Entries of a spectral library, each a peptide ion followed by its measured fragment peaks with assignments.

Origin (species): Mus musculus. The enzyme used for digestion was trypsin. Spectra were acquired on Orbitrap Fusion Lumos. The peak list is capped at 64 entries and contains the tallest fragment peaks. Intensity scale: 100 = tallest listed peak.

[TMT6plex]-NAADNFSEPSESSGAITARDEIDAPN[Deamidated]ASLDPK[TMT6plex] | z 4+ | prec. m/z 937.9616
* (102.055; 2) immonium E
* (120.080; 6) immonium F
* (167.081; 3) internal PS-18
* (185.092; 4) internal PS
* (199.071; 2)
* (212.103; 3)
* (213.087; 6) internal PN[Deamidated]
* (230.170; 9) whole tag
* (237.167; 4) y2^2
* (283.140; 2)
* (284.124; 5) internal DAP
* (296.124; 4) internal SEP-18
* (314.134; 3) internal SEP
* (344.213; 3) b1
* (353.145; 4)
* (371.156; 2) internal PN[Deamidated]AS
* (376.275; 12) y1
* (383.156; 2)
* (401.166; 2) internal SEPS
* (415.250; 5) b2
* (457.714; 2)
* (472.325; 3)
* (473.328; 100) y2
* (486.287; 5) b3
* (536.297; 3) y8^2
* (588.355; 16) y3
* (599.267; 3) internal PN[Deamidated]ASLD
* (601.314; 15) b4
* (701.439; 5) y4
* (715.357; 12) b5
* (716.343; 8)
* (788.471; 6) y5
* (801.374; 4)
* (834.429; 2) a6
* (859.508; 3) y6
* (862.424; 6) b6
* (863.414; 4)
* (914.456; 2)
* (931.446; 3) b7-18
* (932.438; 3) b7-17
* (949.457; 6) b7
* (950.446; 4)
* (985.496; 2)
* (1042.516; 2)
* (1050.502; 4) a8
* (1060.488; 3) b8-18
* (1061.478; 4) b8-17
* (1071.589; 3) y8
* (1078.499; 21) b8
* (1092.573; 2) y19^2
* (1126.023; 2)
* (1129.547; 2)
* (1190.047; 3) b21^2
* (1190.545; 5) b21^2 13C
* (1216.579; 3)
* (1246.589; 2) b22^2
* (1295.594; 4) b23-17^2
* (1304.102; 12) b23^2
* (1304.601; 22) b23^2 13C
* (1336.168; 2) y24^2
* (1339.622; 5) b24^2
* (1340.119; 13) b24^2 13C
* (1529.706; 4)
* (1600.741; 2)
Probability: 0.95

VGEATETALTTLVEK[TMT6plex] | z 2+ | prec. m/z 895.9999
* (102.055; 6) immonium E
* (155.081; 5) internal AT-18
* (157.097; 8) b2
* (173.092; 6) internal AT
* (175.119; 7)
* (187.071; 15) internal GE
* (201.087; 6) internal EA
* (213.086; 7) internal TE-18
* (218.048; 5)
* (230.170; 35) whole tag
* (231.097; 7) internal TE
* (235.074; 16)
* (258.108; 21) internal GEA
* (266.113; 5)
* (282.108; 10)
* (284.124; 13) internal EAT-18
* (286.139; 20) b3
* (298.176; 6)
* (302.134; 5) internal EAT
* (314.134; 11)
* (323.135; 5)
* (341.145; 18)
* (345.224; 7)
* (346.106; 29)
* (357.176; 10) b4
* (359.156; 6) internal GEAT
* (367.161; 5)
* (369.213; 5)
* (376.275; 59) y1
* (385.171; 12)
* (395.192; 5)
* (403.182; 5) internal ATET
* (417.143; 21)
* (440.213; 11) b5-18
* (470.187; 6)
* (487.307; 6) y2-18
* (505.317; 63) y2
* (541.261; 5)
* (569.256; 6) b6-18
* (571.235; 5)
* (604.386; 70) y3
* (642.272; 5)
* (652.293; 5)
* (660.283; 5)
* (670.303; 6) b7-18
* (717.470; 44) y4
* (720.403; 13)
* (741.340; 9) b8-18
* (759.351; 6) b8
* (788.409; 6)
* (818.517; 62) y5
* (835.429; 5)
* (919.564; 100) y6
* (1014.637; 5) y7-18
* (1032.648; 66) y7
* (1079.022; 12)
* (1103.685; 43) y8
* (1204.732; 40) y9
* (1241.578; 10)
* (1315.761; 5) y10-18
* (1333.775; 24) y10
* (1352.610; 6)
* (1369.632; 6)
* (1434.822; 16) y11
Probability: 0.99

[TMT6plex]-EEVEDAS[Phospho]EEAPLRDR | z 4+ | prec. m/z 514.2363
* (102.055; 18) immonium E
* (141.066; 6)
* (159.076; 11)
* (171.076; 11)
* (175.119; 17) y1
* (178.324; 7)
* (181.060; 7)
* (199.071; 31)
* (227.066; 18) internal ED-18
* (230.170; 9) whole tag
* (238.082; 7)
* (241.081; 7) internal EE-18
* (242.113; 8)
* (245.076; 9) internal ED
* (252.097; 5)
* (256.092; 19)
* (259.092; 5) internal EE
* (270.108; 14)
* (299.087; 8)
* (310.103; 9)
* (321.119; 5)
* (328.114; 36)
* (328.695; 9) y5^2
* (339.130; 18)
* (349.114; 5)
* (356.109; 11)
* (357.140; 18)
* (359.212; 25) b1
* (364.214; 22) y6^2
* (367.124; 15)
* (385.136; 38)
* (399.150; 9)
* (402.245; 9)
* (413.132; 100)
* (419.730; 5) y7-18^2
* (427.145; 5)
* (428.735; 23) y7^2
* (431.142; 6)
* (450.161; 9)
* (453.124; 5)
* (460.260; 15) a2
* (465.294; 7)
* (468.172; 19)
* (471.135; 14)
* (478.157; 13)
* (484.251; 8) y8-18^2
* (486.182; 11)
* (488.255; 96) b2
* (493.256; 13) y8^2
* (496.167; 29)
* (527.767; 41) y9-98^2
* (541.764; 13)
* (559.328; 13) y4
* (563.285; 56) y10-98^2
* (587.323; 53) b3
* (611.794; 10)
* (620.799; 49) y11-98^2
* (639.356; 12) y5-17
* (667.309; 9)
* (676.315; 32)
* (685.320; 17) y12-98^2
* (710.393; 6) y6-17
* (716.365; 18) b4
* (831.392; 25) b5
Probability: 0.99

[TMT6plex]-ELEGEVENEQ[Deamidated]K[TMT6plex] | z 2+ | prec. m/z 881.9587
* (173.149; 5)
* (176.159; 9)
* (178.323; 19)
* (186.153; 3)
* (188.159; 7)
* (230.170; 100) whole tag
* (248.180; 2)
* (313.243; 3)
* (330.270; 3)
* (331.218; 27) a1
* (359.212; 77) b1
* (376.275; 46) y1
* (444.301; 12) a2
* (472.296; 32) b2
* (474.239; 5)
* (487.307; 5) y2-18
* (505.318; 31) y2
* (522.314; 3)
* (573.344; 14) a3
* (601.339; 51) b3
* (616.350; 6) y3-18
* (634.361; 16) y3
* (658.361; 17) b4
* (731.377; 4) y4-17
* (748.403; 35) y4
* (759.408; 22) a5
* (787.403; 69) b5
* (832.914; 26)
* (841.921; 8)
* (858.476; 7) a6
* (858.955; 4)
* (859.435; 6) y5-18
* (872.953; 36) prec-18^2
* (877.445; 31) y5
* (886.471; 31) b6
* (976.513; 25) y6
* (987.518; 4) a7
* (1004.451; 3)
* (1015.513; 31) b7
* (1032.541; 3)
* (1087.546; 3) y7-18
* (1101.563; 3) a8
* (1105.555; 6) y7
* (1129.556; 20) b8
* (1144.564; 3) y8-18
* (1162.577; 46) y8
* (1191.594; 3)
* (1230.604; 6) a9
* (1258.598; 22) b9
* (1273.608; 4) y9-18
* (1291.619; 25) y9
* (1359.646; 4) a10
* (1370.611; 3) b10-17
* (1387.641; 21) b10
* (1404.702; 28) y10
* (1405.653; 10)
* (1515.735; 4)
* (1533.746; 15)
* (1586.772; 4)
* (1587.763; 12)
* (1590.772; 8)
* (1604.783; 36)
* (1605.782; 56)
* (1608.791; 31)
Probability: 0.99